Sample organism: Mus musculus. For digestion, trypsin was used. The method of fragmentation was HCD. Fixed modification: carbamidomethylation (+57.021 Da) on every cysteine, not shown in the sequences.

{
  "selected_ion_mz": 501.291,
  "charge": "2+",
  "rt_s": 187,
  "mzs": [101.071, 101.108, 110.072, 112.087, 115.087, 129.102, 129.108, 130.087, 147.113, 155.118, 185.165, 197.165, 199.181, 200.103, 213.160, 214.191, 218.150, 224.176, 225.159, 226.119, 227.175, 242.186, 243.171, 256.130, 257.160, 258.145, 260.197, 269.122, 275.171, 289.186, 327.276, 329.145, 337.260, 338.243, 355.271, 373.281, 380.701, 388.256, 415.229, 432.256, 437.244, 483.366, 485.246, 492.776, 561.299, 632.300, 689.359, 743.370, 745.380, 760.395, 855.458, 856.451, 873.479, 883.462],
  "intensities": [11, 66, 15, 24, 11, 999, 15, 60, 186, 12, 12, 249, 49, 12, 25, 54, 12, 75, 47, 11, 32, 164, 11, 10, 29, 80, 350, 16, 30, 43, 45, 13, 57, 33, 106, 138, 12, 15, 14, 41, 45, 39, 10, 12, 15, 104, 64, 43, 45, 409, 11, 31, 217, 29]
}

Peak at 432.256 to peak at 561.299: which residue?
Delta = 129.043; match: glutamate (E) (residue mass 129.043).

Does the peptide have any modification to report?
Nope.

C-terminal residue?
Lysine [K].

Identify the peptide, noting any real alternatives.
KIAQEREK (0.99)

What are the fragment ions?
y1-18 129.102 | y6 760.395 | y7 873.479 | y1 147.113 | b2 242.186 | y2-18 258.145 | b2-18 224.176 | a1 101.108 | y5 689.359 | y1-17 130.087 | a2 214.191 | b2-17 225.159 | y7(2+) 437.244 | y6-17 743.370 | y3 432.256 | y7-17 856.451 | immonium R-17 112.087 | y4 561.299 | y3-17 415.229 | internal AQE 329.145 | precursor-17(2+) 492.776 | y6(2+) 380.701 | immonium Q 101.071 | internal AQER 485.246